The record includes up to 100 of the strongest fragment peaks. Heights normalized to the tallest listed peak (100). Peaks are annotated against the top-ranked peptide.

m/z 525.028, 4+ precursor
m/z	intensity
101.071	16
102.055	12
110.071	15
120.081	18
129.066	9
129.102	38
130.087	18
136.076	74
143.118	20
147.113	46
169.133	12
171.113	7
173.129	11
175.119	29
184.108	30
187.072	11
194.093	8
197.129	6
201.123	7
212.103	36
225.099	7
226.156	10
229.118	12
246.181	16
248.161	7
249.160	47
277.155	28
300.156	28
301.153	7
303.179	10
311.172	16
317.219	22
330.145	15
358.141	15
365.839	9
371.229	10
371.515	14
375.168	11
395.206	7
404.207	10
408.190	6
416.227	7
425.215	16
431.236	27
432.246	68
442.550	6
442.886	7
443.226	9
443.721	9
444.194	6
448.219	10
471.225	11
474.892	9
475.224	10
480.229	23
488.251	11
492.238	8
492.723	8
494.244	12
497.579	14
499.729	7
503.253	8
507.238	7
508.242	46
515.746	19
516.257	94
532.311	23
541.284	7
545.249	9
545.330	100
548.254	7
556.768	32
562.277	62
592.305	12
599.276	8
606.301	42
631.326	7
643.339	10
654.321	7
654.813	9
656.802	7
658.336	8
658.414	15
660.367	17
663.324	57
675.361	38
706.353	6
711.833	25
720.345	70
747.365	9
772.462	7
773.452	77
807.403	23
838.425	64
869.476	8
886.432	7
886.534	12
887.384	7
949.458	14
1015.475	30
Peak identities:
y1 +K	147.113
y2 +V	246.181
y3 +A	317.219
y4 +D	432.246
y5 +L	545.330
y6 +L	658.414
y7 +N	772.462
b2 +KP	226.156
b7	886.432
b7++	443.721
b8 +E	1015.475
b8++	508.242
b9++ +P	556.768
b9+++	371.515
b10++ +V	606.301
b11++ +N	663.324
b11+++	442.550
b12++ +N	720.345
y1-H2O	129.102
y1-NH3	130.087
y8-NH3	869.476
b3-NH3	395.206
b8-NH3++	499.729
b9-NH3++	548.254
b11-H2O++	654.321
b11-NH3++	654.813
b12-NH3++	711.833
internal LDA	300.156
internal PVN	311.172
internal PVNN	425.215
internal PWAH	492.238
immonium E	102.055
immonium H	110.071
b11+++ 13C	442.886
Best candidate: KPWAHEHEPVNNLLDAVK
Match confidence: 99%
Competing matches: none found
Modified residues: none
Chemical formula: C95H145N27O27
Matched intensity: 41%
Cleavages seen: 12 of 17
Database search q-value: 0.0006

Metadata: Sample details: organism: Phelipanche ramosa; material: seeds. enzyme=trypsin. The measurements used Orbitrap Exploris 240 as the mass spectrometer and HCD for fragmentation.